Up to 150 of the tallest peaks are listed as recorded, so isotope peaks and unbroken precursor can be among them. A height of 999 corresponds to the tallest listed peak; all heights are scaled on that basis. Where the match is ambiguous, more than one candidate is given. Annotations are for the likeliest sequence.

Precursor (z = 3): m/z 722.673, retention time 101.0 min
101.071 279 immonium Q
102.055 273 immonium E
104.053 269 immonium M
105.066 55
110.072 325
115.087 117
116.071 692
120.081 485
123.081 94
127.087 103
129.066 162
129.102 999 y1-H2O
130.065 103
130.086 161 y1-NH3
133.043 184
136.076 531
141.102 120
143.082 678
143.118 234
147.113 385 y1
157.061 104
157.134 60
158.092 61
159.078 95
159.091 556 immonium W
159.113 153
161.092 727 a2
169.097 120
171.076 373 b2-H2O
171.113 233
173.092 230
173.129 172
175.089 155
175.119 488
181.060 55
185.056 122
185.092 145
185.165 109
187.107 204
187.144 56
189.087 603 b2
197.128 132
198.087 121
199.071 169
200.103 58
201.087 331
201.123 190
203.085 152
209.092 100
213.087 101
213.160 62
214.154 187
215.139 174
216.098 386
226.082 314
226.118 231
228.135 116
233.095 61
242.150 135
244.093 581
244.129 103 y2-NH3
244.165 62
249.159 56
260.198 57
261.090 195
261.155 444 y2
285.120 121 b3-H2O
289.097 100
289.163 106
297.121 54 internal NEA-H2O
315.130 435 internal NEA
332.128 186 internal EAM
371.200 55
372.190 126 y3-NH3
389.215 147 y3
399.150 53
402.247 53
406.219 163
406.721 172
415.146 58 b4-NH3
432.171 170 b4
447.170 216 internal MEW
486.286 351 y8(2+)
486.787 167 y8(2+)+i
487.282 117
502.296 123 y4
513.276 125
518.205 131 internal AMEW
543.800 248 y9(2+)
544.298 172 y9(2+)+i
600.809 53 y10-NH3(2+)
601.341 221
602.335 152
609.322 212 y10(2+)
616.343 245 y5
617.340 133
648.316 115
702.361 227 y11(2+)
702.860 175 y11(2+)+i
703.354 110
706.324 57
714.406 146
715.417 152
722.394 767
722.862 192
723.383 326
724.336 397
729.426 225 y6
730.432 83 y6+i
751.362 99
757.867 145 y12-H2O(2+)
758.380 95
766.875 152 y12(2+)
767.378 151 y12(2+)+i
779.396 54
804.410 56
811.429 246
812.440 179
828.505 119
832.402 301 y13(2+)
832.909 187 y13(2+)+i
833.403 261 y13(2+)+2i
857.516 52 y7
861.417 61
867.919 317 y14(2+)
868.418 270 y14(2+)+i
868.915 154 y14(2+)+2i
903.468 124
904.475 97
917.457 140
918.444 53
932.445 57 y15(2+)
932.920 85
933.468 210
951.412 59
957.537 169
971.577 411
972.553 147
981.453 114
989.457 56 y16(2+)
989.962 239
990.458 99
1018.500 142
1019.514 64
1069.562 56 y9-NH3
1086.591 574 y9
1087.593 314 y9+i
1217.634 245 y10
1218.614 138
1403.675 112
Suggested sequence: STNEAMEWMN(+0.98)NKLNLQNK (likely, 75%) or STNEAMEWMNN(+0.98)KLNLQNK (long shot, 25%)
Localization is not certain.
From protein: Heat shock 70 kDa protein 4 (HSPA4, P34932) | Position in protein: 737-754 | Observed mass: 2164.997 Da

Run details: The sample was obtained from Homo sapiens. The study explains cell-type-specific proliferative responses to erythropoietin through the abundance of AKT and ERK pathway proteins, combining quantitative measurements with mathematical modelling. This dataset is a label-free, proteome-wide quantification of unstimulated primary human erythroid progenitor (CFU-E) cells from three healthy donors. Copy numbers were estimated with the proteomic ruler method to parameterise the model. Conditions of this sample: strain: primary erythroid progenitor (CFU-E) cells; material: whole cell lysate; clinical group: healthy donor; treatment: unstimulated, growth factor deprived; method: label-free LC-MS/MS, Q Exactive. Cleavage enzyme: trypsin. The data were collected using HCD fragmentation.